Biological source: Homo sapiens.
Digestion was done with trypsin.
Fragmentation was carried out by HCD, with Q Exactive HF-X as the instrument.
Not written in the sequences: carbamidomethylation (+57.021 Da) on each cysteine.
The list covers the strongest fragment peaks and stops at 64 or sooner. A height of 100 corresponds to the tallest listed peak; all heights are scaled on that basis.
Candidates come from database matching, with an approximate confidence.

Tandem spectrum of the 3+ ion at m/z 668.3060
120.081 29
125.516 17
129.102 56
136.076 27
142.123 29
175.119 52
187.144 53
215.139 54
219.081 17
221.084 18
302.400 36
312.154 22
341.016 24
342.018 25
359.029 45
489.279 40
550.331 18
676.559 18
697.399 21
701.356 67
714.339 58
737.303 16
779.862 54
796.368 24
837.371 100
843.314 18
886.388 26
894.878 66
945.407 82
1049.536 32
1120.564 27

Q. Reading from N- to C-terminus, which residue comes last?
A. It is arginine (R).

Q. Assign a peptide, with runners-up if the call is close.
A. ITDN[+0.9840]MFCAGYKPDEGKR
Reliability: secure, 99%
Other possibilities: none

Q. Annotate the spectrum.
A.
m/z 120.08: imm(F)
m/z 136.08: imm(Y)
m/z 175.12: y1
m/z 187.14: a2
m/z 215.14: b2
m/z 312.15: b3-H2O
m/z 489.28: y4
m/z 701.36: y6
m/z 714.34: y12²⁺
m/z 779.86: y13²⁺
m/z 837.37: y14²⁺
m/z 894.88: y15²⁺
m/z 945.41: y16²⁺
m/z 1049.54: y9
m/z 1120.56: y10

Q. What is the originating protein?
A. Prothrombin (F2, P00734), residues 544 to 560.